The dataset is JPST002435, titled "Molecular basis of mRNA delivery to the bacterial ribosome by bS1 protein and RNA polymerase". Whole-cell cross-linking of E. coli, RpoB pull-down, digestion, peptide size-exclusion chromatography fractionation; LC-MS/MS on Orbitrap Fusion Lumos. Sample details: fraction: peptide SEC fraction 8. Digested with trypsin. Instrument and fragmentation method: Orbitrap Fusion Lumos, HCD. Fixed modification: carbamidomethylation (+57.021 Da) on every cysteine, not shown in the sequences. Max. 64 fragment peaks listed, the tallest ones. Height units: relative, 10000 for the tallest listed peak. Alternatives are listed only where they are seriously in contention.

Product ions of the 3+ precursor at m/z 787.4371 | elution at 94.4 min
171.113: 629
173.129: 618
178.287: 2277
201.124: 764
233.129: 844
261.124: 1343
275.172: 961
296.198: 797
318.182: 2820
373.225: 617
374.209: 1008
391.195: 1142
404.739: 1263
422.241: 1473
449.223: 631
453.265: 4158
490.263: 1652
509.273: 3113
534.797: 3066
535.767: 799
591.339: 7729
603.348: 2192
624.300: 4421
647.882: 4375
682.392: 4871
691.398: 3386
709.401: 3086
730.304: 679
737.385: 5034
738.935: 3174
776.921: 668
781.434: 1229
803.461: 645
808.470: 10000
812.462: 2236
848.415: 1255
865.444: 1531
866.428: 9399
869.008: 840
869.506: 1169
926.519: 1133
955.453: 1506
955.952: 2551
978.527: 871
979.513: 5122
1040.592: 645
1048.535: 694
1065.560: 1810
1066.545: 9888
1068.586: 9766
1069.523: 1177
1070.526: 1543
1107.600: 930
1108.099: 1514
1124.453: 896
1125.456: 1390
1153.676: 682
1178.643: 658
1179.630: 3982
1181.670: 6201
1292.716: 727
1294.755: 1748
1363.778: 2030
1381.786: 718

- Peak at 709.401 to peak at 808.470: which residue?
  Subtraction gives 99.069, which matches the residue mass of valine (V) (99.068).

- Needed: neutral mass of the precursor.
  2359.289 Da, i.e. (m/z − 1.00728) × 3.

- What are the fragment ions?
  b7: 808.470
y9: 1066.545
b9: 1068.586
y7: 866.428
b10 2+: 591.339
b10: 1181.670
y8: 979.513
y6: 737.385
b12-H2O 2+: 682.392
y5: 624.300
b11 2+: 647.882
b8 2+: 453.265
y10: 1179.630
b12 2+: 691.398
b13-H2O 2+: 738.935
y4: 509.273
b6: 709.401
b9 2+: 534.797
b14 2+: 812.462
b12-H2O: 1363.778
b11: 1294.755
y8 2+: 490.263
b19 2+ isotope: 1108.099
y3: 422.241
PY internal: 261.124
b7 2+: 404.739
y7-H2O: 848.415
precursor-H2O 3+: 781.434
b15 2+ isotope: 869.506
b16 2+: 926.519
PYL internal: 374.209
y2: 275.172
b19 2+: 1107.600
PY-CO internal: 233.129
b15 2+: 869.008
LS internal: 201.124
y11: 1292.716
b12: 1381.786
y9-H2O: 1048.535
a10: 1153.676
y13 2+: 776.921
b14-H2O 2+: 803.461
a9: 1040.592
LS-CO internal: 173.129

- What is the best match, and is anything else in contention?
  RPQVLDVPYLLSIQ(+0.98)LDSFQK, fairly high, 95%

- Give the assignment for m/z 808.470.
  Ion b7 is the peak at m/z 808.470: the first 7 residues (RPQVLDV), charge 1+.

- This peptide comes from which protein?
  DNA-directed RNA polymerase subunit beta (rpoB, P0A8V4), residues 18 to 37.

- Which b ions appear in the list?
  b6, b7, b8, b9, b10, b11, b12, b14, b15, b16 and b19.